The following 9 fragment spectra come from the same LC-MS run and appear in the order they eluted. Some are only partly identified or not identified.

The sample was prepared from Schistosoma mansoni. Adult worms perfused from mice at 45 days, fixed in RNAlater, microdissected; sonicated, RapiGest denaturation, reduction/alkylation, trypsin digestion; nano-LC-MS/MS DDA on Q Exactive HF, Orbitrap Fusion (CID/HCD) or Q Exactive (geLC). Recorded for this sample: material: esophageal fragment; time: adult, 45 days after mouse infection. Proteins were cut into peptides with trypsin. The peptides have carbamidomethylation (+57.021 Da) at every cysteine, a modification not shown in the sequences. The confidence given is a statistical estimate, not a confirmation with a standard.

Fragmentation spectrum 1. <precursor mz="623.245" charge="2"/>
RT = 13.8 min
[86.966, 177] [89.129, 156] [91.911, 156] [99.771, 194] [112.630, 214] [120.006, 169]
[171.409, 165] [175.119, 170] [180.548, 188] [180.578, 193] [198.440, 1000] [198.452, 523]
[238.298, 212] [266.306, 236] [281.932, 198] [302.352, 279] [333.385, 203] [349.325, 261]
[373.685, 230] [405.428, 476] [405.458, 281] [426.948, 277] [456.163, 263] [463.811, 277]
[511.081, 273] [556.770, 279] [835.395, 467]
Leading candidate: no confident match

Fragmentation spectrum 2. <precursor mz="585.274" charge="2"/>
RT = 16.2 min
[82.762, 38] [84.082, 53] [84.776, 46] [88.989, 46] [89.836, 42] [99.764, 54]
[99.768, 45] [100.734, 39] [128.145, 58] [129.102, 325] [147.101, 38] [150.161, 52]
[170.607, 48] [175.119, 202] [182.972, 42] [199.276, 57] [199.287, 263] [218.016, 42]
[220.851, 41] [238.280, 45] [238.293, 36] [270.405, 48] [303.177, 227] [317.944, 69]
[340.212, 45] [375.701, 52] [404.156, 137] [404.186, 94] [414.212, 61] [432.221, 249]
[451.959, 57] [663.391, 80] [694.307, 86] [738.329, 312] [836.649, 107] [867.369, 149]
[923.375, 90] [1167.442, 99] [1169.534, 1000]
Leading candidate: unassigned

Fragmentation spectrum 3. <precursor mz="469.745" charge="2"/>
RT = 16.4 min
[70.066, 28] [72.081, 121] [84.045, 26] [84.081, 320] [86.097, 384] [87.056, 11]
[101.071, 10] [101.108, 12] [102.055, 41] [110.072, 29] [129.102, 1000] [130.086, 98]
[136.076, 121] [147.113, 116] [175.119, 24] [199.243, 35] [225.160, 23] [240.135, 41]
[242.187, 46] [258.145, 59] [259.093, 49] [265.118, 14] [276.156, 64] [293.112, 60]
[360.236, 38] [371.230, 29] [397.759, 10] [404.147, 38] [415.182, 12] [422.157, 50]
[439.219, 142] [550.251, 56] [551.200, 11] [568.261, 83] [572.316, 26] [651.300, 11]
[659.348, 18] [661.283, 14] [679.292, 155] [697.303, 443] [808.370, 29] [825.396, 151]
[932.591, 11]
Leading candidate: LKEEYEK, fairly high, 90%
Assignments: 147.11 is y1; 276.16 is y2; 439.22 is y3; 568.26 is y4; 697.30 is y5; 825.40 is y6; 242.19 is b2; 371.23 is b3; 129.10 is y1-H2O; 130.09 is y1-NH3; 258.15 is y2-H2O; 550.25 is y4-H2O; 679.29 is y5-H2O; 808.37 is y6-NH3; 225.16 is b2-NH3; 259.09 is internal EE; 265.12 is internal EY-CO; 293.11 is internal EY; 404.15 is internal EEY-H2O; 422.16 is internal EEY; 551.20 is internal EEYE; 84.05 is imm. E-H2O; 84.08 is imm. K-NH3; 86.10 is imm. L/I; 101.11 is imm. K; 102.06 is imm. E; 136.08 is imm. Y

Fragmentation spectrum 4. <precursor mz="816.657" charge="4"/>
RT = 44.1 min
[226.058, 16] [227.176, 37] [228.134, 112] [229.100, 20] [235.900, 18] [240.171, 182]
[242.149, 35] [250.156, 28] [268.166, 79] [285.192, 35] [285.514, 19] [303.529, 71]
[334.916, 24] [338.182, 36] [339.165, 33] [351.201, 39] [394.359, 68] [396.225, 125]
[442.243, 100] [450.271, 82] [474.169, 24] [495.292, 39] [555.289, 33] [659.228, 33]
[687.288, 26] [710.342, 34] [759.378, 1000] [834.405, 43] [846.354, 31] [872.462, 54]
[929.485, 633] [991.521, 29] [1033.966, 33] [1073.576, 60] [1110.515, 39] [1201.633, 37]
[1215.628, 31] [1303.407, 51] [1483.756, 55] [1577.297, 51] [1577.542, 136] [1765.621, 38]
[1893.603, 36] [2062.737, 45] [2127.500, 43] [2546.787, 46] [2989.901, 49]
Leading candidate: no reliable match

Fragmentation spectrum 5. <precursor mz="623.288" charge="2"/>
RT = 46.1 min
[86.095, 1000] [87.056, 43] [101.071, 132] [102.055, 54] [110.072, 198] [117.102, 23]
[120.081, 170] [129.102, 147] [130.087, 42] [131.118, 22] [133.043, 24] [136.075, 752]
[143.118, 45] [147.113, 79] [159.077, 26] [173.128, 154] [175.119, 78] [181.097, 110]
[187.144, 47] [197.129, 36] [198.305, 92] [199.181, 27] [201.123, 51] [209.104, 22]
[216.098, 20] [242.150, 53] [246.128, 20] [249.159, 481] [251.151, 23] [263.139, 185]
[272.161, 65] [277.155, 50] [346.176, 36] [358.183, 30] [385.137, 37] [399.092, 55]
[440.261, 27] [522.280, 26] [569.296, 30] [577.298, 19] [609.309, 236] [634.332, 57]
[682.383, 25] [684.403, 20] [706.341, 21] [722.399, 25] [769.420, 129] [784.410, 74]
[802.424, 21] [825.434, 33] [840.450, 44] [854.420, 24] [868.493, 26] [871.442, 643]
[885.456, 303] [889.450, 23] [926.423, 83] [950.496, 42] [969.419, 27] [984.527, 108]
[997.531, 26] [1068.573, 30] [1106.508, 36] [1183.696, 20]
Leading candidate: no peptide assigned

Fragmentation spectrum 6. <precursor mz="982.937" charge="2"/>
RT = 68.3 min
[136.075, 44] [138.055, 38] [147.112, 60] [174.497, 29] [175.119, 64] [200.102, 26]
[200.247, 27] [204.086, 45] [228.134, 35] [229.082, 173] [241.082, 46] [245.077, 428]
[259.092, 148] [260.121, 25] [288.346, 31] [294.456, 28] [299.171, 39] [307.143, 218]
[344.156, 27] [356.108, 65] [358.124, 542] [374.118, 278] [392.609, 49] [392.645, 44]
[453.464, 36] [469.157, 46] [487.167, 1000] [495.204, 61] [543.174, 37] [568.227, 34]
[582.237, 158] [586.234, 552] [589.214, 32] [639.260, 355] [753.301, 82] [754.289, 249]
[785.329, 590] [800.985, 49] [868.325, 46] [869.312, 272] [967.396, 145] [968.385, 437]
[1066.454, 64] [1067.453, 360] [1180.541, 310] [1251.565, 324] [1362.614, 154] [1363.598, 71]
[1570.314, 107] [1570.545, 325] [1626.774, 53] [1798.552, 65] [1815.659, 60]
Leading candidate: unidentified

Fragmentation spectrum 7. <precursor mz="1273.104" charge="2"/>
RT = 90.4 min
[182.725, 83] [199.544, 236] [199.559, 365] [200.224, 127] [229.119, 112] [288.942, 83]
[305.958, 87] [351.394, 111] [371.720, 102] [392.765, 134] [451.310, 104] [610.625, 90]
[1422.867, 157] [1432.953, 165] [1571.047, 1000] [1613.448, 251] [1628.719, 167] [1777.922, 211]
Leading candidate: not identified

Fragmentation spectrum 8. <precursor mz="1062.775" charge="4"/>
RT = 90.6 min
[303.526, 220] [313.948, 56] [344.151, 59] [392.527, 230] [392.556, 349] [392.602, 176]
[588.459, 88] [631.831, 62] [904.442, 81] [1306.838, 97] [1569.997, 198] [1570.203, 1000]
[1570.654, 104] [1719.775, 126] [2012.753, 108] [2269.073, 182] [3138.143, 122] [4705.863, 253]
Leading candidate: unidentified

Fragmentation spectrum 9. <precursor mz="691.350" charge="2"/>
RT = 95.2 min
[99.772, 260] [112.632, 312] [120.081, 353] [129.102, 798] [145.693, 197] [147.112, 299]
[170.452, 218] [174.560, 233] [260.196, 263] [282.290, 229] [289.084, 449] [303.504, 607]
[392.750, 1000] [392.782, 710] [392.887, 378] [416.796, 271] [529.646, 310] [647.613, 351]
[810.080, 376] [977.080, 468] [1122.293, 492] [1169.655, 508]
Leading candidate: no confident match